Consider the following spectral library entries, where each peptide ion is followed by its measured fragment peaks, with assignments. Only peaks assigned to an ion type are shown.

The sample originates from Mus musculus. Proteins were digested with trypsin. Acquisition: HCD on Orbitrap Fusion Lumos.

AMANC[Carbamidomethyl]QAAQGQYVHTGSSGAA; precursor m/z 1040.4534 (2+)
-----
(133.042, 124) = immonium C(cam)
(175.089, 326) = a2
(186.086, 177) = internal AN
(200.101, 66) = y3-H2O
(203.084, 418) = b2
(239.113, 141) = internal HT
(271.138, 62) = internal QAA
(274.122, 159) = b3
(275.080, 176) = internal NC[Carbamidomethyl]
(289.097, 214) = internal C[Carbamidomethyl]Q
(317.127, 64) = internal MAN
(346.119, 192) = internal ANC[Carbamidomethyl]
(349.152, 79) = internal GQY
(388.165, 174) = b4
(403.138, 129) = internal NC[Carbamidomethyl]Q
(431.173, 75) = internal C[Carbamidomethyl]QAA
(474.177, 159) = internal ANC[Carbamidomethyl]Q
(548.202, 138) = b5
(550.242, 129) = y7
(659.229, 80) = b6-NH3
(669.299, 299) = y8-H2O
(687.305, 999) = y8
(730.276, 125) = b7-NH3
(786.374, 278) = y9
(949.433, 220) = y10
(1116.515, 135) = y12-H2O
(1134.514, 433) = y12
(1244.556, 170) = y13-H2O
(1245.545, 194) = y13-NH3
(1262.581, 148) = y13
(1315.618, 135) = y14-H2O
(1333.606, 425) = y14
(1386.635, 62) = y15-H2O
(1404.636, 318) = y15
(1515.656, 96) = y16-NH3
(1532.713, 83) = y16
(1692.709, 64) = y17
-----
Chance of being right: 99%